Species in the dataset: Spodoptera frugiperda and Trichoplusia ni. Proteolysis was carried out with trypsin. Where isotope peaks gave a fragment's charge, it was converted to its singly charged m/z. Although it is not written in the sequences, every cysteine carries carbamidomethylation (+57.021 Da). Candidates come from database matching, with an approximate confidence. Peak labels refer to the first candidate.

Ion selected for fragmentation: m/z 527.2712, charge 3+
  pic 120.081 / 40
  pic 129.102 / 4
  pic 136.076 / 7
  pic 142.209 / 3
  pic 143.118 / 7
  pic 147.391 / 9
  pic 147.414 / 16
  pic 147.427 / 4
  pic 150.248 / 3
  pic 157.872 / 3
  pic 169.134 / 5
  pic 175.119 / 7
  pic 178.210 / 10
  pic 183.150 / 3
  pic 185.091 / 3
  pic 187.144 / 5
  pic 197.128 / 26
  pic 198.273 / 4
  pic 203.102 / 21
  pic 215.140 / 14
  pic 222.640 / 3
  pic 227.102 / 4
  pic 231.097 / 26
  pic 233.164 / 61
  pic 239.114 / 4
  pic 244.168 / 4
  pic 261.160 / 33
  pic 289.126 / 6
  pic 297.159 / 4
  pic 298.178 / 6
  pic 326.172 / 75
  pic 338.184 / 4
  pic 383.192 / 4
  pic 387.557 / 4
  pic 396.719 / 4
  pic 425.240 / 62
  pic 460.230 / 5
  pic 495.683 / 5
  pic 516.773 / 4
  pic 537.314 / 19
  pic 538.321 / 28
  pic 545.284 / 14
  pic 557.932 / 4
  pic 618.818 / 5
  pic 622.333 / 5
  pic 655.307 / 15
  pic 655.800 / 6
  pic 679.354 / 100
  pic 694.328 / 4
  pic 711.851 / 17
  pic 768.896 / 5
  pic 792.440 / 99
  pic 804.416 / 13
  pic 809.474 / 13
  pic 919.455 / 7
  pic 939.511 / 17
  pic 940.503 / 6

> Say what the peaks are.
804.416 [y7]; 919.455 [y8]; 460.230 [y8++]; 516.773 [y9++]; 545.284 [y10++]; 618.818 [y11++]; 231.097 [b2]; 129.102 [y1-H2O]; 326.172 [b3-H2O]; 203.102 [a2]; 120.081 [F immonium]

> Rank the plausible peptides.
TELFGLDSDDALRK
Confidence: 99%
Alternative assignments: n/a

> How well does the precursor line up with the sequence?
Theoretical m/z 527.2703; mass error +1.8 ppm.

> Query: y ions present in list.
y7, y8, y9, y10 and y11.